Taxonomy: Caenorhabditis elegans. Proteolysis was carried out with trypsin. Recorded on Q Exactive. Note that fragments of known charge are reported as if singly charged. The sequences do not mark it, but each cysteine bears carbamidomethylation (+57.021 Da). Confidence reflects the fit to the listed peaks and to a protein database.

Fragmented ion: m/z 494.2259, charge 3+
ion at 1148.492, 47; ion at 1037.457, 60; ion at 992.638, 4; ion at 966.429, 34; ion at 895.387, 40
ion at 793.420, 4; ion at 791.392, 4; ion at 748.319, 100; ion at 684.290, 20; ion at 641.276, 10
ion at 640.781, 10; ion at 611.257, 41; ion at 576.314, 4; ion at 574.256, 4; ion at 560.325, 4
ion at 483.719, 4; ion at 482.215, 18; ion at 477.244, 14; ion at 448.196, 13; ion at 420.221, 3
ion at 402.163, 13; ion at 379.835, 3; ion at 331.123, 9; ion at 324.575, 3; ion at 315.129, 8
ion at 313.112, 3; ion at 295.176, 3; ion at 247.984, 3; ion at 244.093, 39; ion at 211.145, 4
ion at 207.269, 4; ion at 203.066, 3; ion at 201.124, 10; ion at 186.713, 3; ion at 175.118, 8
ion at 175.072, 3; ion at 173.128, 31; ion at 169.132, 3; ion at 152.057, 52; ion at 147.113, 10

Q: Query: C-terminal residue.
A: The residue is arginine (R).

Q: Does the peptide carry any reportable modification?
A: Modifications to report: none.

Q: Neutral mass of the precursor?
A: That works out to 1479.656 Da: (m/z − 1.00728) × 3.

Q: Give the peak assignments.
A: 173.128 (a2) | 175.072 (int SD-CO) | 175.118 (y1) | 201.124 (b2) | 203.066 (int SD) | 244.093 (int DQ) | 313.112 (int SDQ-H2O) | 315.129 (int DQA) | 331.123 (int SDQ) | 402.163 (int SDQA) | 448.196 (y6++) | 482.215 (y3) | 483.719 (y7++) | 574.256 (y9-H2O++) | 611.257 (y4) | 640.781 (y10++) | 684.290 (y11++) | 748.319 (y5) | 895.387 (y6) | 966.429 (y7) | 1037.457 (y8) | 1148.492 (y9-NH3)

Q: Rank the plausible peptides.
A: LSDQAAFHEFCR
Estimated confidence: secure

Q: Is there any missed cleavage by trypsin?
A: None.

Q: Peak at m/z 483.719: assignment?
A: The peak at m/z 483.719 is assigned to y7++, which represents the last 7 residues (AFHEFCR), charge 2+.

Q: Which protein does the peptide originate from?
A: Exportin-7 (xpo-7, Q18476), residues 324 to 335.